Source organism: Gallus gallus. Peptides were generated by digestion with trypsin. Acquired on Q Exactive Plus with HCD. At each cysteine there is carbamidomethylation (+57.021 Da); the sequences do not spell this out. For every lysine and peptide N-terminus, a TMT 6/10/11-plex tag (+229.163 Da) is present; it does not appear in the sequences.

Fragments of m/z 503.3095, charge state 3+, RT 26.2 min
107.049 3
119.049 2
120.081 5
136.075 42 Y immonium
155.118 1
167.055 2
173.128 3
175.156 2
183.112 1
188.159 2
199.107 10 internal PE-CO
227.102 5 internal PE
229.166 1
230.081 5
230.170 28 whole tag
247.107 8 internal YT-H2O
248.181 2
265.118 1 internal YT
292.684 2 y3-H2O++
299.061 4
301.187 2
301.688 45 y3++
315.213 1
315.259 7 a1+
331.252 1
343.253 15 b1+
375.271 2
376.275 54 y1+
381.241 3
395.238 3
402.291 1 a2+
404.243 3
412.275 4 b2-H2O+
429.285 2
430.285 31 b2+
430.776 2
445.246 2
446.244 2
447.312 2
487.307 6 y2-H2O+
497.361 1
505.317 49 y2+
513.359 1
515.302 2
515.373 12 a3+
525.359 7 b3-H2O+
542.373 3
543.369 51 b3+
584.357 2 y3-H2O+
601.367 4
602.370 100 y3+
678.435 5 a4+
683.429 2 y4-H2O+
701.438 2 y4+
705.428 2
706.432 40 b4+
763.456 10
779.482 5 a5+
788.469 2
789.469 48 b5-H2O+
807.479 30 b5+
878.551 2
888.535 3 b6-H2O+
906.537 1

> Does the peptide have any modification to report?
No modifications to list.

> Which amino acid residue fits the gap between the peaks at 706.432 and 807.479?
Gap of 101.047 observed, consistent with residue mass 101.048 for threonine (T).

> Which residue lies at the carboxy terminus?
Lysine, symbol K.

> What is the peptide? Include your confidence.
ISIYTVPEK (confidence 99%)

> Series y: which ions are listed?
y1, y2, y3 and y4.

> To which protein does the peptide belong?
Aminopeptidase (ERAP1, A0A1L1RVF4), residues 252 to 260; number of other genes with the same peptide: 1.

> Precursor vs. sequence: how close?
The calculated m/z comes out at 503.3094, for an error of +0.2 ppm.